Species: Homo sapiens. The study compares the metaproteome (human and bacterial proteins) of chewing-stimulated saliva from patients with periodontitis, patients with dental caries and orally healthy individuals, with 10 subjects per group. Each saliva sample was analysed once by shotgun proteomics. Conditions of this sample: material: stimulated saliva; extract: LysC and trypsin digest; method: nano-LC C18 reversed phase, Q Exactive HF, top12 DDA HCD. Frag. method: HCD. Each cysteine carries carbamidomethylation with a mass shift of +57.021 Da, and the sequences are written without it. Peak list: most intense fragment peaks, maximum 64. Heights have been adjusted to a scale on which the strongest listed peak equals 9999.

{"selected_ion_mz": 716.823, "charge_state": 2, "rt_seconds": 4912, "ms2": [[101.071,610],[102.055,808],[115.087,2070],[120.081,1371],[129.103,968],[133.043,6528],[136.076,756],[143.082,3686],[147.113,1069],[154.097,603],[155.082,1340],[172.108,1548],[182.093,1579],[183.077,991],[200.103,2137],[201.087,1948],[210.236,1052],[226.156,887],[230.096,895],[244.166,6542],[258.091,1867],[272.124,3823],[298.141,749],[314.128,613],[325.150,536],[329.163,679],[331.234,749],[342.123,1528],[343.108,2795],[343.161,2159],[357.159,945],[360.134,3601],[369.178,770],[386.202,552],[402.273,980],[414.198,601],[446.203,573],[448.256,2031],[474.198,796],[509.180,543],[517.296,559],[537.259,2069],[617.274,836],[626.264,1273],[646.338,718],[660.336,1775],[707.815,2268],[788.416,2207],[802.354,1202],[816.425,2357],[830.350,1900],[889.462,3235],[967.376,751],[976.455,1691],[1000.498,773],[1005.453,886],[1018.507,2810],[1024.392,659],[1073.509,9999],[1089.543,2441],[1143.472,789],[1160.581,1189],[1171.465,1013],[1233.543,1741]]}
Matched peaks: 101.071 [a1], 120.081 [F immonium], 129.103 [y1-H2O], 133.043 [C(cam) immonium], 147.113 [y1], 155.082 [int. GP], 172.108 [a2], 182.093 [b2-H2O], 183.077 [b2-NH3], 200.103 [b2], 226.156 [y2-H2O], 230.096 [int. CP-CO], 244.166 [y2], 258.091 [int. CP], 342.123 [b3-H2O], 343.108 [b3-NH3], 357.159 [int. PCV], 360.134 [b3], 369.178 [int. VGPD], 448.256 [y4], 537.259 [y10++], 617.274 [y11++], 626.264 [int. PCVGPD], 660.336 [y6], 707.815 [precursor-H2O++], 816.425 [y8], 967.376 [b9-H2O], 976.455 [y9], 1024.392 [b10-H2O], 1073.509 [y10], 1171.465 [b11-H2O], 1233.543 [y11]
Best match: QACPCVGPDGFPK (0.99)
Molecular formula: C61H93N17O19S2
Monoisotopic mass: 1431.6275 Da
Share of listed intensity explained: 61%
Bonds covered: 8 of 12
Taxon: Homo sapiens